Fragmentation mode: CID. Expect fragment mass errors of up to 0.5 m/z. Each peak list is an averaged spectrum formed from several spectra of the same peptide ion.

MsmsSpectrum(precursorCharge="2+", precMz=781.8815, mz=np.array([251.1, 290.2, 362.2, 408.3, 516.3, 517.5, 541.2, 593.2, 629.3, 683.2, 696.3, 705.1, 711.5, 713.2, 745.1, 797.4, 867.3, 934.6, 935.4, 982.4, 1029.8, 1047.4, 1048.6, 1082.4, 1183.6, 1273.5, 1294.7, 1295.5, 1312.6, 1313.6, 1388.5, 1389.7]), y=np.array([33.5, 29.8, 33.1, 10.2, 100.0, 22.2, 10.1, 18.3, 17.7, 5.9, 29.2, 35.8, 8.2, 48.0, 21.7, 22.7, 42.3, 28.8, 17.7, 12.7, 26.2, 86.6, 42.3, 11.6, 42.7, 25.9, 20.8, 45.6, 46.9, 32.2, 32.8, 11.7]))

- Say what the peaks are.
  290.2 [y2], 516.3 [y4], 629.3 [y5], 867.3 [y7], 1082.4 [y9], 1183.6 [y10], 1312.6 [y11], 713.2 [y12++], 251.1 [b2], 696.3 [b6], 797.4 [b7], 934.6 [b8], 1047.4 [b9], 1273.5 [b11], 1388.5 [b12], 1294.7 [y11-H2O], 362.2 [b3-H2O], 935.4 [b8 isotope], 1048.6 [b9 isotope], 1313.6 [y11 isotope], 1389.7 [b12 isotope]

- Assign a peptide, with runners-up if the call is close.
  HIETTNTHLPEDR (prob. 99%)

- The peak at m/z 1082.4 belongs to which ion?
  Ion y9 is the peak at m/z 1082.4: the last 9 residues (TNTHLPEDR), charge 1+.